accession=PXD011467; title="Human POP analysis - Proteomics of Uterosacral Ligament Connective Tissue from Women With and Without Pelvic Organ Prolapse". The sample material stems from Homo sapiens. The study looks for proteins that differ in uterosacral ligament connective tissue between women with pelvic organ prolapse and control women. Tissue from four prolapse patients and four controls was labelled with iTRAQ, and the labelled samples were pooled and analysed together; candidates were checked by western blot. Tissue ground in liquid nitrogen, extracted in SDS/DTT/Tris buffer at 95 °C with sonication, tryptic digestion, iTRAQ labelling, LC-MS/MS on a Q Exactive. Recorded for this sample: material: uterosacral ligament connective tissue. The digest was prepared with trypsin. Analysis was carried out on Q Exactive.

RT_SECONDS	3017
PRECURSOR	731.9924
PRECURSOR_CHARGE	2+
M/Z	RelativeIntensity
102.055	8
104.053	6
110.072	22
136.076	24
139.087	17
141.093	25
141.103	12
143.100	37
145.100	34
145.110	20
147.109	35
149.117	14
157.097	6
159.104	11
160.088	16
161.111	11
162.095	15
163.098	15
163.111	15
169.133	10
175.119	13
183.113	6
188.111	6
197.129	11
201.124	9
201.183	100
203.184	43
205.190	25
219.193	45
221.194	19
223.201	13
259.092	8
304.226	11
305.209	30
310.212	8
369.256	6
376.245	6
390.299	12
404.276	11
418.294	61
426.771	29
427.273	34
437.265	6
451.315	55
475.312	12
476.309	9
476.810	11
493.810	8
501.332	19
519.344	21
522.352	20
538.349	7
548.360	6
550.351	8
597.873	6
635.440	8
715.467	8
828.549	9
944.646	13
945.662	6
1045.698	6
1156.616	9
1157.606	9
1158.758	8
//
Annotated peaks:
- internal PVL, 310.212
- a1, 390.299
- b1, 418.294
- y1, 451.315
- b2-18, 501.332
- b2, 519.344
- y2, 522.352
- y3, 635.440
- b4, 715.467
- b5, 828.549
- y6, 944.646
- y7, 1045.698
Top hit: [iTRAQ8plex]-LTPVLLAK[iTRAQ8plex] (0.99)
Modifications: an iTRAQ 8-plex tag on the N-terminus and an iTRAQ 8-plex tag on K8; Theoretical neutral mass: 1461.9744 Da; Matched intensity: 21%; Bond coverage: 6 of 7; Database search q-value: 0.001; Measured neutral mass: 1461.970 Da; Order taken from the database: P3-V4